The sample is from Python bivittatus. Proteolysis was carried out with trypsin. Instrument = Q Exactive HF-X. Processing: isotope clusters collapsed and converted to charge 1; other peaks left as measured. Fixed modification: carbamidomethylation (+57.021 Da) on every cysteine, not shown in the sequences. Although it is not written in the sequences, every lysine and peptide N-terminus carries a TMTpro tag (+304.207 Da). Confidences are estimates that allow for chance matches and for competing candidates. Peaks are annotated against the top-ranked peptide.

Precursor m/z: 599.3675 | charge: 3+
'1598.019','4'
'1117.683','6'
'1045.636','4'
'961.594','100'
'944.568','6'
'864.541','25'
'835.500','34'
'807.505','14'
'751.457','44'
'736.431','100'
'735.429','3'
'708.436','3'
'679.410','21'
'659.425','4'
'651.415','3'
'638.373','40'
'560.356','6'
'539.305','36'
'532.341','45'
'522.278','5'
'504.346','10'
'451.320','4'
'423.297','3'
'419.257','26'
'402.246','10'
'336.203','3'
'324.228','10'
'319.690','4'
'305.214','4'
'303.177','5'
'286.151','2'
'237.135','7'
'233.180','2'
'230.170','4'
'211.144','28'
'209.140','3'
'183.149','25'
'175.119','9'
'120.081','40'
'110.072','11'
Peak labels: 175.119 y1; 303.177 y2; 402.246 y3; 539.305 y4; 638.373 y5; 319.690 y5²⁺; 751.457 y6; 864.541 y7; 961.594 y8; 1117.683 y10; 419.257 b1; 532.341 b2; 679.410 b3; 736.431 b4; 835.500 b5; 1045.636 b7; 286.151 y2-NH3; 522.278 y4-NH3; 944.568 y8-NH3; 504.346 a2; 651.415 a3; 708.436 a4; 807.505 a5; 183.149 PL-CO internal; 209.140 VH-CO internal; 211.144 PL internal; 237.135 VH internal; 324.228 PLI internal; 336.203 VHV internal; 423.297 VPLI internal; 560.356 PLIVH internal; 659.425 PLIVHV internal; 110.072 imm. H; 120.081 imm. F; 305.214 whole tag
Plausible peptides:
#1 NIFGVPLIVHVQR 99%
Molecular formula: C78[13C]7H139N21[15N]2O19
Calculated mass: 1795.0793 Da
Mass error: +0.8 ppm
Intensity explained: 97%
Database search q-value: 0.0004
Source protein: StAR-related lipid transfer protein 13 (STARD13, A0A9F2NP48)
Organism: Python bivittatus
Precursor neutral mass: 1795.081 Da
Stretches of unproven order: none